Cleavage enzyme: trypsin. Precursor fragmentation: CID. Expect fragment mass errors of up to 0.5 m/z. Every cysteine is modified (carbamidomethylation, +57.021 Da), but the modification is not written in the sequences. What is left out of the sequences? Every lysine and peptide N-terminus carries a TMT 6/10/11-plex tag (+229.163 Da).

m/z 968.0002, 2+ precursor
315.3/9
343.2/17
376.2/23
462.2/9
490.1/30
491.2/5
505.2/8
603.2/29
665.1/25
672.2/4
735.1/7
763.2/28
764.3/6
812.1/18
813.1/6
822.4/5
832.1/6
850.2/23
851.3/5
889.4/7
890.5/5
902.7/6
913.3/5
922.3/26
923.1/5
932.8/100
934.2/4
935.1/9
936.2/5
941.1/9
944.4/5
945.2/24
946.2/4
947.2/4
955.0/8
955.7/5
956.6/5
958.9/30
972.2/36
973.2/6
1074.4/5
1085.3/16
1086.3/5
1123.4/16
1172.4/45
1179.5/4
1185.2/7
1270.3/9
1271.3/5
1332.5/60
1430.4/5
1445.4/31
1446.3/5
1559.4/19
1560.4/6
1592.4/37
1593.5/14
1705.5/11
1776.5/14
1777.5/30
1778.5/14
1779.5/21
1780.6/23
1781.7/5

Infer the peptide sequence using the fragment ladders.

The 2+ precursor at m/z 968.0002 corresponds to a neutral mass of 1933.986 Da.

y series, read from the C-terminus, starting from water plus a proton (19.018):
y1 376.2: +357.2 = K(+229.16)
y2 505.2: +129.0 = E
y3 665.1: +159.9 = C(+57.02)
y4 812.1: +147.0 = F
y5 972.2: +160.1 = C(+57.02)
y6 1085.3: +113.1 = L/I
y7 1172.4: +87.1 = S
y8 1332.5: +160.1 = C(+57.02)
y9 1445.4: +112.9 = L/I
y10 1592.4: +147.0 = F
The gap from the last y ion to the whole peptide (MH+) is 342.6, which corresponds to L/I with the terminal +229.16

b ladder, read from the N-terminal end, beginning with a proton (1.007):
b1 343.2: +342.2 = L/I with the terminal +229.16
b2 490.1: +146.9 = F
b3 603.2: +113.1 = L/I
b4 763.2: +160.0 = C(+57.02)
b5 850.2: +87.0 = S
b7 1123.4: +273.2 = a gap that could be C(+57.02) + L/I, or S + W
b9 1430.4: +307.0 = a gap that could be C(+57.02) + F, or C(+57.02) + M(+15.99)
b10 1559.4: +129.0 = E
From the end of the b ladder to the whole peptide (MH+, less water): 357.6 = K(+229.16)

Match = LFLCSICFCEK, mass (calc.) = 1933.987 Da. Note that the steps do not separate L from I.

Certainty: 99%
Assigned peaks: y8 = 1332.5; y7 = 1172.4; y10 = 1592.4; y5 = 972.2; y9 = 1445.4; precursor-H2O²⁺ = 958.9; b2 = 490.1; b3 = 603.2; b4 = 763.2; y3 = 665.1; b6-H2O = 945.2; b5 = 850.2; y1 = 376.2; b10 = 1559.4; y4 = 812.1; b1 = 343.2; y6 = 1085.3; b7 = 1123.4; y10 M+1 = 1593.5; a2 = 462.2; y2 = 505.2; a4 = 735.1; y4 M+1 = 813.1; b4 M+1 = 764.3; y5 M+1 = 973.2; b10 M+1 = 1560.4; y9 M+1 = 1446.3; y6 M+1 = 1086.3; b9 = 1430.4; b2 M+1 = 491.2; b5 M+1 = 851.3; b6-H2O M+1 = 946.2